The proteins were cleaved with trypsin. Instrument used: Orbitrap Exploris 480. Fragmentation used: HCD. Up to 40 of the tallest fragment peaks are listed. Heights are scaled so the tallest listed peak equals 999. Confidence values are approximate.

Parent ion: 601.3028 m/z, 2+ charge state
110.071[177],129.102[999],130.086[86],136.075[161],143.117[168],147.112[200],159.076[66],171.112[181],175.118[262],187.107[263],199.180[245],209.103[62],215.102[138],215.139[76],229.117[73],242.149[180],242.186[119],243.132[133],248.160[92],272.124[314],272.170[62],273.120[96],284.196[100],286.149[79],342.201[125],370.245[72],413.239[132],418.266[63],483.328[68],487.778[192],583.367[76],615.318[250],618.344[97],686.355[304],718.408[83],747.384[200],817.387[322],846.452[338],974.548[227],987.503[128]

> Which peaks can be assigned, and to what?
175.118 = y1, 187.107 = a2, 215.102 = b2, 272.124 = b3, 272.170 = y2, 615.318 = y6, 686.355 = y7, 817.387 = y8, 987.503 = y10

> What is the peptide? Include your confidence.
DVGLMAGASQPR
Certainty: 0.99
Could also be: none in contention

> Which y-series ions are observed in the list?
y1, y2, y6, y7, y8 and y10.

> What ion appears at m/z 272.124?
m/z 272.124 corresponds to b3, i.e. the first 3 residues (DVG), charge 1+.